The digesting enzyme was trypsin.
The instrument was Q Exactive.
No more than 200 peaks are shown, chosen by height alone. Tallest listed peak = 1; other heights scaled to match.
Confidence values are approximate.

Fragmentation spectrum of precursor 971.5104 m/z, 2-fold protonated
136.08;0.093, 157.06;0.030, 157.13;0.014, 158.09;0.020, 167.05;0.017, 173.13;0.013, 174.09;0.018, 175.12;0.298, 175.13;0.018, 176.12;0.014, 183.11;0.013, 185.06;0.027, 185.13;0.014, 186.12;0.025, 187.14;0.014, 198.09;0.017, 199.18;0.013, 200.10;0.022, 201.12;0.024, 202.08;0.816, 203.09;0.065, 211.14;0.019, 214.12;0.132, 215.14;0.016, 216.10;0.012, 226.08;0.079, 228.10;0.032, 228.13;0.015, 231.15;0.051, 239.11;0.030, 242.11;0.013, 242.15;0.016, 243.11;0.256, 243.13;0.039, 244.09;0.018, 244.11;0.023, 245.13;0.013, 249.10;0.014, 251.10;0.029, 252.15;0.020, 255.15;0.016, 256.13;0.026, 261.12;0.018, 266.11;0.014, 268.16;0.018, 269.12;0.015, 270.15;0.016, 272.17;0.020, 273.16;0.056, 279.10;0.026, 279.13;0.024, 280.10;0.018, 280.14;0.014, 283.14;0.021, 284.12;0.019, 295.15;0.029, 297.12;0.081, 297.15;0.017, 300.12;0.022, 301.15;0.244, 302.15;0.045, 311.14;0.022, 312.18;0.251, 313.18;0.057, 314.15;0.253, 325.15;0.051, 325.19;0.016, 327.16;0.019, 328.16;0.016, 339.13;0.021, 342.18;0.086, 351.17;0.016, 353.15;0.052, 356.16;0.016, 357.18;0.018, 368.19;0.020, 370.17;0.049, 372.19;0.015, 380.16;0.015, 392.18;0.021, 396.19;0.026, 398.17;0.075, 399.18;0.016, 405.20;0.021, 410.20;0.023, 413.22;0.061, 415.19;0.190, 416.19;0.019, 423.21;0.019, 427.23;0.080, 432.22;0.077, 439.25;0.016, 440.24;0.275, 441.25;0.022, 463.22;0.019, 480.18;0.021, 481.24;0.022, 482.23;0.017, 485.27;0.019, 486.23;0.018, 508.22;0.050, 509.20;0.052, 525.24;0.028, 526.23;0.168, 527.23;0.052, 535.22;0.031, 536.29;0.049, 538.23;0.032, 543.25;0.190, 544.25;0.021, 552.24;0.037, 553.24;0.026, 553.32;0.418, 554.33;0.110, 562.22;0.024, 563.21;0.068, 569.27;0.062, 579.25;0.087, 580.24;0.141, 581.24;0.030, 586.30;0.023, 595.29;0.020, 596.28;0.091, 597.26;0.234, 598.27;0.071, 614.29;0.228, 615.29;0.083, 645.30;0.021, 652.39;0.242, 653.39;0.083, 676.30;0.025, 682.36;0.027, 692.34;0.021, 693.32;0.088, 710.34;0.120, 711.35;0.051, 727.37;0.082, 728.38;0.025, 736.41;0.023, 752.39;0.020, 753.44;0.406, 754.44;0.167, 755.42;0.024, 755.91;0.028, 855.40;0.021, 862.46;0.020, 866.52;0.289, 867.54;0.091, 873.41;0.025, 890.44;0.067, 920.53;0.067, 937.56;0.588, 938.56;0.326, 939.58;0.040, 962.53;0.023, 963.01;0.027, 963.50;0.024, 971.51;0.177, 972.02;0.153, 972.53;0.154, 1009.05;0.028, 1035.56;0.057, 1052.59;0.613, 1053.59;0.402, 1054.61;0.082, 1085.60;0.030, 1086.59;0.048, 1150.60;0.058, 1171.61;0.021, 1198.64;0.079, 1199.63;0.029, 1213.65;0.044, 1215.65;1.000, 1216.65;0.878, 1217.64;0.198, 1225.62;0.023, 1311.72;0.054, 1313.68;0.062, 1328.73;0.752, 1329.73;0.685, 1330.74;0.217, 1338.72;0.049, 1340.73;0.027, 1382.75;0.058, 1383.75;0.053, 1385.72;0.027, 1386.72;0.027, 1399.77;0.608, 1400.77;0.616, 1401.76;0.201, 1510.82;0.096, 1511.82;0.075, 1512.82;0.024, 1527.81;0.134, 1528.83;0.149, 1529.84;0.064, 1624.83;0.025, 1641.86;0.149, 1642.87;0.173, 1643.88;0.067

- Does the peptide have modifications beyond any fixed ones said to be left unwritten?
  No reportable modification.

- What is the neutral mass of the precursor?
  The calculation (m/z − 1.00728) × 2 returns 1941.006 Da.

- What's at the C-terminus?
  Arginine, written R.

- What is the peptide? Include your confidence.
  SNVNQALYDALTVLQHR
ID confidence: 0.99

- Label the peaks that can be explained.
  1215.65 (y10), 1216.65 (y10 13C), 202.08 (b2), 1328.73 (y11), 1329.73 (y11 13C), 1400.77 (y12 13C), 1052.59 (y9), 1399.77 (y12), 937.56 (y8), 553.32 (y4), 753.44 (y6), 1053.59 (y9 13C), 938.56 (y8 13C), 175.12 (y1), 866.52 (y7), 440.24 (y3), 243.11 (internal-NQ), 314.15 (internal-NQA), 312.18 (y2), 301.15 (b3), 652.39 (y5), 597.26 (b6-NH3), 614.29 (b6), 1330.74 (y11 13C2), 1401.76 (y12 13C2), 415.19 (b4), 543.25 (b5), 971.51 (p++), 1642.87 (y14 13C), 526.23 (b5-NH3), 754.44 (y6 13C), 972.02 (p++ 13C), 1641.86 (y14), 1528.83 (y13 13C), 1527.81 (y13), 214.12 (internal-NV), 710.34 (b7-NH3), 554.33 (y4 13C), 136.08 (imm Y), 596.28 (b6-H2O), 342.18 (internal-VNQ), 615.29 (b6 13C), 727.37 (b7), 427.23 (internal-NQAL), 398.17 (b4-NH3), 598.27 (b6-NH3 13C), 890.44 (b8), 1643.88 (y14 13C2), 920.53 (y8-NH3), 203.09 (b2 13C), 1529.84 (y13 13C2), 413.22 (internal-VNQA), 1382.75 (y12-NH3), 1035.56 (y9-NH3), 313.18 (y2 13C), 273.16 (a3), 1311.72 (y11-NH3), 1383.75 (y12-NH3 13C), 527.23 (b5-NH3 13C), 711.35 (b7-NH3 13C), 536.29 (y4-NH3), 302.15 (b3 13C), 295.15 (y2-NH3), 525.24 (b5-H2O), 185.06 (b2-NH3), 186.12 (internal-NV-CO), 873.41 (b8-NH3), 1624.83 (y14-NH3), 728.38 (b7 13C), 201.12 (internal-TV), 244.11 (internal-NQ 13C), 736.41 (y6-NH3), 586.30 (a6), 200.10 (internal-QA), 544.25 (b5 13C), 283.14 (b3-H2O), 392.18 (internal-LYD), 862.46 (y15-NH3++), 158.09 (y1-NH3), 416.19 (b4 13C), 423.21 (y3-NH3), 284.12 (b3-NH3), 463.22 (internal-ALYD), 174.09 (a2), 215.14 (internal-LT), 328.16 (internal-NVN), 242.15 (internal-LQ), 176.12 (y1 13C), 185.13 (internal-AL), 187.14 (internal-LT-CO), 157.13 (internal-AL-CO), 183.11 (internal-TV-H2O), 173.13 (internal-TV-CO)

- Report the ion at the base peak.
  What appears at m/z 1215.65 is y10, namely the last 10 residues (YDALTVLQHR), charge 1+.